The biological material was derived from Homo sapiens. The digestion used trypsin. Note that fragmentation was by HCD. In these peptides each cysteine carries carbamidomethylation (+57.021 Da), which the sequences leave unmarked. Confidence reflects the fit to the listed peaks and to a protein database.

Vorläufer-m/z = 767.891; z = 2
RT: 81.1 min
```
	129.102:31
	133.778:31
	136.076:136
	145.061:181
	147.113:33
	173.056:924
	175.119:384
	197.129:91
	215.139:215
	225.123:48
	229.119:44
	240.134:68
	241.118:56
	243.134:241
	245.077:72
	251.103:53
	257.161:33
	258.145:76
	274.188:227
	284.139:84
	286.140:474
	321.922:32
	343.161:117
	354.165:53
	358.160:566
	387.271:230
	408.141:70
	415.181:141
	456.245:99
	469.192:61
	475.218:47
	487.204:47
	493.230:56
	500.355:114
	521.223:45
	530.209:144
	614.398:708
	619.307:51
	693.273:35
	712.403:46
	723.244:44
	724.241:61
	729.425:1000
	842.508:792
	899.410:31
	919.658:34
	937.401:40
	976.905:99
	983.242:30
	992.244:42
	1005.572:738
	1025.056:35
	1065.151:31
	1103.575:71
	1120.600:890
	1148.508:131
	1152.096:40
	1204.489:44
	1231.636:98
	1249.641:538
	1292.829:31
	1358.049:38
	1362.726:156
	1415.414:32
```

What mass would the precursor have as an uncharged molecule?
1533.767 Da, the result of (m/z minus 1.00728) times 2.

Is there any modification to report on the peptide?
Yes; carbamylation on the N-terminus.

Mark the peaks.
y1 +R 175.12, y2 +V 274.19, y3 +L 387.27, y4 +L 500.36, y5 +N 614.40, y6 +D 729.43, y7 +I 842.51, y8 +Y 1005.57, y9 +D 1120.60, y10 +E 1249.64, y11 +L 1362.73, b1 +[Carbamyl]-E 173.06, b2 +L 286.14, b3 +E 415.18, b4 +D 530.21, b5 +Y 693.27, b9 1148.51, y2-NH3 257.16, y6-NH3 712.40, y9-NH3 1103.58, y10-H2O 1231.64, a1 145.06, a2 258.15, internal LE-CO 215.14, internal LE-H2O 225.12, internal ID 229.12, internal LE 243.13, internal ED 245.08, internal IDN 343.16, internal LED 358.16, internal EDY 408.14, internal IDNL 456.25, internal LEDY 521.22, imm Y 136.08

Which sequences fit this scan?
[Carbamyl]-ELEDYIDNLLVR (confidence 0.99)

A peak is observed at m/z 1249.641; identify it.
The annotation at m/z 1249.641 is y10, which stands for the last 10 residues (EDYIDNLLVR), charge 1+.

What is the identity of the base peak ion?
Ion: y6. m/z: 729.425. Corresponds to the last 6 residues (DNLLVR), charge 1+.

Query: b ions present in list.
b1, b2, b3, b4, b5 and b9.

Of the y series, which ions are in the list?
y1, y2, y3, y4, y5, y6, y7, y8, y9, y10 and y11.